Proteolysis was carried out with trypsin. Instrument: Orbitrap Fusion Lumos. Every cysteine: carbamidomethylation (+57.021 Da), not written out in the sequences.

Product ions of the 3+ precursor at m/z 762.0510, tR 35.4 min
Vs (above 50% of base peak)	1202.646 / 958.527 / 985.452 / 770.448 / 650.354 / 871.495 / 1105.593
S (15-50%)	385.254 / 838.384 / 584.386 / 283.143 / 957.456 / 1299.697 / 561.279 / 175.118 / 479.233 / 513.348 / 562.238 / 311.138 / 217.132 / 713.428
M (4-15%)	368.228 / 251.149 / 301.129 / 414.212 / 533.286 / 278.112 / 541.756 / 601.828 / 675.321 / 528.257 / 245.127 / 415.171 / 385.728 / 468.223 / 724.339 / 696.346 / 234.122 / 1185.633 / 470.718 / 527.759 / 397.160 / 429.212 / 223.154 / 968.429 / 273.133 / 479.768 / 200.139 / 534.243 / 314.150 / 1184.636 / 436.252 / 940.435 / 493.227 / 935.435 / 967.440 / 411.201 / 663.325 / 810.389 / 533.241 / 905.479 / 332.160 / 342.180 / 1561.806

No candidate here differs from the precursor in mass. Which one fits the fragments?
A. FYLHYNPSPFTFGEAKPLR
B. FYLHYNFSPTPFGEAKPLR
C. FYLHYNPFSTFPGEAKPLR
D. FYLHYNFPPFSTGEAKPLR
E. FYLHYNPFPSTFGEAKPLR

Result: D, FYLHYNFPPFSTGEAKPLR. Counting the matched b and y ions gives 13 for A, 15 for B, 16 for C, 23 for D and 17 for E.

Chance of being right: 0.99
What each peak is:
ion	m/z
y1+	175.118
int(AK)	200.139
int(FP-CO)	217.132
int(LH-CO)	223.154
int(FP)	245.127
int(LH)	251.149
int(HY-CO)	273.133
int(YN)	278.112
a2+	283.143
int(HY)	301.129
b2+	311.138
int(PFS-H2O)	314.150
int(PFS)	332.160
int(FPP)	342.180
y3-NH3+	368.228
y3+	385.254
y7++	385.728
int(YLH)	414.212
int(HYN)	415.171
int(PPFS)	429.212
y8++	436.252
y9++	479.768
b7++	493.227
y4+	513.348
int(LHYN)	528.257
b8-NH3++	533.241
a4+	533.286
b8++	541.756
b4+	561.279
int(HYNF)	562.238
y5+	584.386
y11++	601.828
y12++	650.354
a5+	696.346
y6+	713.428
b5+	724.339
y7+	770.448
a6+	810.389
b6+	838.384
y8+	871.495
a7+	957.456
y9+	958.527
b7-H2O+	967.440
b7-NH3+	968.429
b7+	985.452
y10+	1105.593
y11-H2O+	1184.636
y11-H2O+ iso1	1185.633
y11+	1202.646
y12+	1299.697